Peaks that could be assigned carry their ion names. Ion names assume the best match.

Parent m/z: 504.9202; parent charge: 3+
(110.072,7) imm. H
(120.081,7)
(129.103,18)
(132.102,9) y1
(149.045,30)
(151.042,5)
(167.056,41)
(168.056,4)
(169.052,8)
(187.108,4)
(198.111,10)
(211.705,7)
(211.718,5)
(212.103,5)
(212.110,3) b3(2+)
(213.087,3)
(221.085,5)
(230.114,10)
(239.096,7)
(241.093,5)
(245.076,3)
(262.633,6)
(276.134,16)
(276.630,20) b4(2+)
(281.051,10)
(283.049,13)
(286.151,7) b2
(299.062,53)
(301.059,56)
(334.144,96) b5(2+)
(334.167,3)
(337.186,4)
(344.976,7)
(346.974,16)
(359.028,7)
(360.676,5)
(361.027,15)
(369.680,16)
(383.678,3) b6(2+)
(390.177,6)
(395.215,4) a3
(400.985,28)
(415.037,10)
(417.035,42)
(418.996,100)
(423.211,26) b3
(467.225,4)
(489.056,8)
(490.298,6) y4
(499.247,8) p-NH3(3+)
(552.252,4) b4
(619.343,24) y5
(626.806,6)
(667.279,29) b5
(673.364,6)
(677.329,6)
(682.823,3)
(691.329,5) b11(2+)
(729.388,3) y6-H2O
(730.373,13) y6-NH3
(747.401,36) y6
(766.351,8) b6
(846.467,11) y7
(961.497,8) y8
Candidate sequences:
* REHEDVQERTTL | 99%
Calculated monoisotopic mass: 1511.7328 Da; Matched intensity: 35%; Backbone bonds with an ion: 8 of 11; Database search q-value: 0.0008; From protein: Colorectal mutant cancer protein (MCC, P23508); Residues: 65-76; Species: Homo sapiens

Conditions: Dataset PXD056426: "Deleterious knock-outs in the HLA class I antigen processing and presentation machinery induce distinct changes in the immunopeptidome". Origin (species): Homo sapiens. Conditions of this sample: strain: HAP1; material: cultured cells; extract: HLA class I immunopeptides (W6/32 immunoprecipitation). Enzyme field: none; sample not digested. Which instrument and fragmentation? Q Exactive HF and HCD.